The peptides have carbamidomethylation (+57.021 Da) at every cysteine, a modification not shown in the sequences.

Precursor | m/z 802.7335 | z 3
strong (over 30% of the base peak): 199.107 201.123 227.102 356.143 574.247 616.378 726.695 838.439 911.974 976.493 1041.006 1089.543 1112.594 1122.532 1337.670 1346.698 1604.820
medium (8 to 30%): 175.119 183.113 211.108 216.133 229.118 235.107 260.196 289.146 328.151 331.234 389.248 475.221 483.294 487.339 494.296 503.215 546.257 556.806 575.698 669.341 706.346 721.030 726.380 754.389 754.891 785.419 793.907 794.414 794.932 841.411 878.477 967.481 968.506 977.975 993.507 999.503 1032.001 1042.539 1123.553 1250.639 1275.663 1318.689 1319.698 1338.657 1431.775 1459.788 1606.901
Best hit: EVPEEFAPGISKEDFDEIAKR
Match probability: 99%
Chemical formula: C107H164N26O37
Calculated mass: 2405.1751 Da
Precursor error: +1.5 ppm
Share of listed intensity explained: 70%
Backbone bonds with an ion: 15 of 20
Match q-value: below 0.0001
Protein: Manganese (Mn) catalase (BATR1942_04810, A0ABM5LVJ7)
Position in protein: 271-291
Species: Bacillus atrophaeus
Measured neutral mass: 2405.179 Da
Residues the ladder does not order: E1-V2, G9-I10, F15-D16, I18-K20
Marked peaks:
- y(1), 175.119
- PE-28 internal, 199.107
- a(2), 201.123
- b(2)-18, 211.108
- SK internal, 216.133
- PE internal, 227.102
- b(2), 229.118
- PEE internal, 356.143
- PGISK internal, 483.294
- y(4), 487.339
- PEEF internal, 503.215
- PEEFA internal, 574.247
- y(5), 616.378
- y(11)^2, 669.341
- y(19)^3, 726.695
- y(13)^2, 754.389
- y(13)^2+i, 754.891
- y(14)-18^2, 793.907
- y(14)-17^2, 794.414
- y(15)^2, 838.439
- y(7), 878.477
- y(16)^2, 911.974
- y(17)-18^2, 967.481
- y(17)^2, 976.493
- y(8), 993.507
- y(18)-18^2, 1032.001
- y(18)^2, 1041.006
- y(19)^2, 1089.543
- y(9), 1122.532
- y(10), 1250.639
- y(11), 1337.670
- y(14), 1604.820

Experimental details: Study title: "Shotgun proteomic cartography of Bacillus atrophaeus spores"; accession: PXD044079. Sample from Bacillus atrophaeus ATCC 9372. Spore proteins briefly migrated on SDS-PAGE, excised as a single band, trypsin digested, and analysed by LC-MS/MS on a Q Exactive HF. Conditions of this sample: strain: ATCC 9372; material: spores; extract: SDS-PAGE single band, trypsin digest. Enzymatic digestion was performed using trypsin. Mass spectrometer used: Q Exactive HF.